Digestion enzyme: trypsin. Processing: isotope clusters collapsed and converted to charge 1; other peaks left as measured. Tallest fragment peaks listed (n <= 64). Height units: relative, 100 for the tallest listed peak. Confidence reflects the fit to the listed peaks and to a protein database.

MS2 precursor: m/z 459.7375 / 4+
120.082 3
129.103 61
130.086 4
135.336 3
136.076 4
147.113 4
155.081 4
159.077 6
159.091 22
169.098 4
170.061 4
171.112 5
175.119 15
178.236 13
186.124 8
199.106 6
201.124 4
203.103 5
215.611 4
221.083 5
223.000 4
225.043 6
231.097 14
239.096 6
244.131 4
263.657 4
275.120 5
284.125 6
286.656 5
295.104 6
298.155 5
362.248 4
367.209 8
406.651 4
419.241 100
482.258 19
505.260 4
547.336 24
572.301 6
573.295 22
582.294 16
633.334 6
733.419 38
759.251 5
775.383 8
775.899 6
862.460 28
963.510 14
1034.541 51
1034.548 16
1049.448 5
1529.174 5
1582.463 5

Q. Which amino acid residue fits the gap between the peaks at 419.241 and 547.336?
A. Taking the difference yields 128.095, in agreement with lysine (K), residue mass 128.095.

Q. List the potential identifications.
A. TGKPTSTEATEWKPFR
Confidence: very strong, 99%

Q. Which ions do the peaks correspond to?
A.
- y3, 419.24
- y8, 1034.54
- y5, 733.42
- y6, 862.46
- y4, 547.34
- y9-H2O++, 573.30
- imm. W, 159.09
- y7++, 482.26
- y9++, 582.29
- y1, 175.12
- int. TE, 231.10
- y7, 963.51
- y13++, 775.38
- int. GK, 186.12
- y5++, 367.21
- b6, 572.30
- int. PT, 199.11
- b2, 159.08
- int. TE-CO, 203.10
- int. PT-CO, 171.11
- b6++, 286.66
- imm. F, 120.08